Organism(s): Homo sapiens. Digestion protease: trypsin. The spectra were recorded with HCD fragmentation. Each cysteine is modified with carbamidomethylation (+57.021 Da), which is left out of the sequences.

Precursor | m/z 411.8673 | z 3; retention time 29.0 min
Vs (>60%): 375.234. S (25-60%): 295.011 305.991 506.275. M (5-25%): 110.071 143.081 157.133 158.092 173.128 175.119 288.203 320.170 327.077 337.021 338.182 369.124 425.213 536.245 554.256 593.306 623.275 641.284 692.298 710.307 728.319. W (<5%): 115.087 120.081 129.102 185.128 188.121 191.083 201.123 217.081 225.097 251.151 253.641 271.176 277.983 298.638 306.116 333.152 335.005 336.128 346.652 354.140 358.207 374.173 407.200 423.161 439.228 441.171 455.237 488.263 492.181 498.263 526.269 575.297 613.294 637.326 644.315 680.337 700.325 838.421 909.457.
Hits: {"SLHSESSMSLR": 0.99}
Mods: none | Matched intensity: 62% | Bonds covered: 9 of 10 | Taxon: Homo sapiens | Observed mass: 1232.580 Da | Order not fixed by the main ion series: S1-L2
Identified fragments:
y_3	375.234
y_4	506.275
y_1	175.119
y_5	593.306
a_2	173.128
b_7-18	710.307
b_3	338.182
H immonium	110.071
y_2	288.203
b_6-18	623.275
b_5-18	536.245
b_5	554.256
b_7	728.319
b_3-18	320.170
b_6	641.284
b_4	425.213
y_1-17	158.092
b_2	201.123
y_4-18	488.263
y_5-18	575.297
internal HS	225.097
internal HSE-18	336.128
y_3-17	358.207
internal HSE	354.140
b_4-18	407.200
y_6	680.337
y_4^2+	253.641
y_2-17	271.176
internal LH	251.151
y_3^2+	188.121
internal SE	217.081
internal HSES	441.171
a_6	613.294
a_7	700.325